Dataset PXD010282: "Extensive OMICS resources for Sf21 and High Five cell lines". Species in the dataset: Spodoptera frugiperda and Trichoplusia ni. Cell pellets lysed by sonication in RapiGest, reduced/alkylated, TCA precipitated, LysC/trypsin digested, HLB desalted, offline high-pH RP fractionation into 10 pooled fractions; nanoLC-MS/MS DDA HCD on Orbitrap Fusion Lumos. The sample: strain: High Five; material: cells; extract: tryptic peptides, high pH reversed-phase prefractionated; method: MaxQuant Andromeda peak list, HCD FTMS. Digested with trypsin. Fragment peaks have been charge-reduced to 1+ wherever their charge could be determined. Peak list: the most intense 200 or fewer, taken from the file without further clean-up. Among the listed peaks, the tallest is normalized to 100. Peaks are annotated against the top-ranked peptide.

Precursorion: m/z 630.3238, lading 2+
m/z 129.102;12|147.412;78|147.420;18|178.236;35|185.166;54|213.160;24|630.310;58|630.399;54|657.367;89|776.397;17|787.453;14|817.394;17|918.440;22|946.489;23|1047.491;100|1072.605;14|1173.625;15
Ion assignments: y7 (657.367); y8 (817.394); y9 (918.440); y10 (1047.491); b2 (213.160); a2 (185.166)
Interpretation: LVETC(+57.02)PVSAGAR (prob. 0.90)
Mods: carbamidomethylation on C5 | Molecular formula: C52H90N16O18S | Calculated mass: 1258.6340 Da | Error: -0.7 ppm | Bonds covered: 4 of 11 | Source protein: Biotin--protein ligase (LOC113499624, A0A7E5W5K2) | Location: 641-652 | Neutral mass: 1258.633 Da | Residues the ladder does not order: L1-V2, P6-R12